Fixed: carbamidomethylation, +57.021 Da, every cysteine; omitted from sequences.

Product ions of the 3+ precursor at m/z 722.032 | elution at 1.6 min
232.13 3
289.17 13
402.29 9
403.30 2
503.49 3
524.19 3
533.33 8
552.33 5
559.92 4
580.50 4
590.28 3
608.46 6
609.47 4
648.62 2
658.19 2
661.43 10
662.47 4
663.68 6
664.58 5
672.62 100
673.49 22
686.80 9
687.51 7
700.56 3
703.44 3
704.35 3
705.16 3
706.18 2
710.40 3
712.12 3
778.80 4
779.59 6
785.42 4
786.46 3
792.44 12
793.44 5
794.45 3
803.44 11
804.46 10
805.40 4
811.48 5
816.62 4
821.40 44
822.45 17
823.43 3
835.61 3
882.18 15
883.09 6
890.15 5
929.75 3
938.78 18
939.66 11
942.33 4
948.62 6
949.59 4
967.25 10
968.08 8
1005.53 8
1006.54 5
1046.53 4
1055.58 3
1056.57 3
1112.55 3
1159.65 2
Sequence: YTTEINVPQIGGVMQMLGGR 0.99
Modified residues: none
Elemental formula: C93H154N26O29S2
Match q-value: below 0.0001
Observed mass: 2163.074 Da
Order not shown by the fragments: Y1-E4, N6-V7, P8-Q9, G12-V13, G19-R20
Interpreted peaks:
232.13: y2
289.17: y3
402.29: y4
403.30: y4 isotope
503.49: y10++
533.33: y5
559.92: y11++
590.28: b5-H2O
608.46: b5
661.43: y6
662.47: y6 isotope
672.62: y13++
686.80: b13++
704.35: b6-H2O
792.44: y7
803.44: b7-H2O
821.40: b7
822.45: b7 isotope
835.61: y16++
882.18: b16++
938.78: b17++
948.62: y9
949.59: y9 isotope
967.25: b18++
1005.53: y10
1006.54: y10 isotope
1046.53: b9
1159.65: b10

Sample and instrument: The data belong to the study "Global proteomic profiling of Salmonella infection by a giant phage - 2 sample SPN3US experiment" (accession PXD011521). Protease for the digest: trypsin. Acquisition instrument: LTQ Orbitrap Velos. Fragment m/z values are accurate only to about 0.5.